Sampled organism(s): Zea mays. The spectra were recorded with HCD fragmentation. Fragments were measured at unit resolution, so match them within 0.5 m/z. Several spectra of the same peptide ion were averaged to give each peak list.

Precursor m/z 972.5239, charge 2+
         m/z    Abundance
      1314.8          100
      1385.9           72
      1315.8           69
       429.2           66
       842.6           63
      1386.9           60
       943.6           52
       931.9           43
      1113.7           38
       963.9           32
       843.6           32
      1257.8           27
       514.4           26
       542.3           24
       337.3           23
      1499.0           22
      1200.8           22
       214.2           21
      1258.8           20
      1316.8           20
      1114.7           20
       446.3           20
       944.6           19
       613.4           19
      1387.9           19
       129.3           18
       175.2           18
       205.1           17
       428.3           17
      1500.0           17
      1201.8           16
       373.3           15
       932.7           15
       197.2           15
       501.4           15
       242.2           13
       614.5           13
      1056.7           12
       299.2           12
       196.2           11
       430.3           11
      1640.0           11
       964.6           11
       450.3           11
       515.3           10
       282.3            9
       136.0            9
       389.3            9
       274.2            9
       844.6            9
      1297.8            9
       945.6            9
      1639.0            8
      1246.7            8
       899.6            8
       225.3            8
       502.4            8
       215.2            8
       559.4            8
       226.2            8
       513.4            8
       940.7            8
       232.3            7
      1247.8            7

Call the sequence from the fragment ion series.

Precursor record: m/z 972.5239 | charge 2+ | neutral mass 1943.033 Da.

From the C-terminus, the y series, with water plus one proton (19.018) as its origin:
y1 175.2: +156.2 = R
y2 274.2: +99.0 = V
y3 373.3: +99.1 = V
y4 501.4: +128.1 = K/Q
y5 614.5: +113.1 = L/I
y7 842.6: +228.1 = maybe D + L/I, or E + V, or M + P, or N + N; order not shown
y8 943.6: +101.0 = T
y9 1056.7: +113.1 = L/I
y10 1113.7: +57.0 = G
y11 1200.8: +87.1 = S
y12 1257.8: +57.0 = G
y13 1314.8: +57.0 = G
y14 1385.9: +71.1 = A
y15 1499.0: +113.1 = L/I
Gap between the last y ion and the whole peptide (MH+): 445.0 = a gap that this step does not resolve

Beginning at a proton (1.007), read the b ions from the N-terminus:
b2 242.2: +241.2 = maybe K/Q + L/I; order not shown
b3 299.2: +57.0 = G
b4 446.3: +147.1 = possibly F, or M(+15.99)
b5 559.4: +113.1 = L/I

The steps fix (241.2 Da)G(147.1 Da)LAGGSGLT(228.1 Da)L(K/Q)VVR, where a mass stands for residues that they leave open. Any L could be I.

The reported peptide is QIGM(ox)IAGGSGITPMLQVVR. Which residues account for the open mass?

Gap 241.2 -> QI (241.143)
Gap 147.1 -> M(ox) (147.035)
Gap 228.1 -> PM (228.093)
The peptide's calculated mass is 1943.033 Da.

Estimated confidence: 99%
Annotated peaks: y1 175.2; a2 214.2; b2-NH3 225.3; b2 242.2; y2 274.2; b3-NH3 282.3; b3 299.2; y3 373.3; b4-H2O 428.3; b4-NH3 429.2; b4-NH3 isotope 430.3; b4 446.3; y4 501.4; b5-NH3 542.3; b5 559.4; b6-NH3 613.4; y5 614.5; y7 842.6; y7 isotope 843.6; y18-H2O 2+ 899.6; y8 943.6; y8 isotope 944.6; p-H2O 2+ 963.9; y9 1056.7; y10 1113.7; y10 isotope 1114.7; y11 1200.8; y11 isotope 1201.8; y12 1257.8; y12 isotope 1258.8; y13-NH3 1297.8; y13 1314.8; y13 isotope 1315.8; y14 1385.9; y14 isotope 1386.9; y15 1499.0; y15 isotope 1500.0